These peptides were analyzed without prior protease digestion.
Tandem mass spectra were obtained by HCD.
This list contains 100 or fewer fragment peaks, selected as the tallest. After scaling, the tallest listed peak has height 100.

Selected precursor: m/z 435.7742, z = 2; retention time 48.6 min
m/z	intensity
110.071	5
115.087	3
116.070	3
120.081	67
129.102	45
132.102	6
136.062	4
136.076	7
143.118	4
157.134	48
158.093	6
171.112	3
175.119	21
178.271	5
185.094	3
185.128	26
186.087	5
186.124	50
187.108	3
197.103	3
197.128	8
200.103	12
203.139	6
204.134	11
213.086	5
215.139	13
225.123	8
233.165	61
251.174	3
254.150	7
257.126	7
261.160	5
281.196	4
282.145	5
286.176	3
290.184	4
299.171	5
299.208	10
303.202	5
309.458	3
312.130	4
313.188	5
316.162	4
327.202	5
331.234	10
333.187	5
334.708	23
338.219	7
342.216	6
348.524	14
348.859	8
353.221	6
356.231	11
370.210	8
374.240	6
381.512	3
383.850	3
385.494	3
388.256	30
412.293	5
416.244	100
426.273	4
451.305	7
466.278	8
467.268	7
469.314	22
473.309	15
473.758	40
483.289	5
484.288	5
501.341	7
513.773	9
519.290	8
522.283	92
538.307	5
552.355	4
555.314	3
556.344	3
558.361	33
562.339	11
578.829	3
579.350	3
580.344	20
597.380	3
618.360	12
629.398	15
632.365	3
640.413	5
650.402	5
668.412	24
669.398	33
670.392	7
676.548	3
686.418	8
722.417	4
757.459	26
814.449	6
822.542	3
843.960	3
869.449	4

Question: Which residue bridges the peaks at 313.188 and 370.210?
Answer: gap=57.022; residue=glycine (G); residue mass=57.021

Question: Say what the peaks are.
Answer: 203.139 is y2, 331.234 is y3, 388.256 is y4, 501.341 is y5, 251.174 is y5²⁺, 558.361 is y6, 686.418 is y7, 757.459 is y8, 185.128 is b2, 313.188 is b3, 370.210 is b4, 483.289 is b5, 668.412 is b7, 334.708 is b7²⁺, 669.398 is y7-NH3, 650.402 is b7-H2O, 157.134 is a2, 342.216 is a4, 640.413 is a7, 257.126 is internal-AQG, 299.171 is internal-QGI, 299.208 is internal-IGK, 356.231 is internal-GIGK, 412.293 is internal-IGKL

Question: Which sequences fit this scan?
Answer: IAQGIGKLA
Match probability: 0.99
Could also be: nothing close

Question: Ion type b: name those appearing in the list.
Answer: b2, b3, b4, b5 and b7.

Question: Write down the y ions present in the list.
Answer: y2, y3, y4, y5, y6, y7 and y8.

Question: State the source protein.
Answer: Large ribosomal subunit protein P2 (RPLP2, P05387), residues 55 to 63.

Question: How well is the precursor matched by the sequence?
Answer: Theory gives m/z 435.7740; the error is then +0.5 ppm.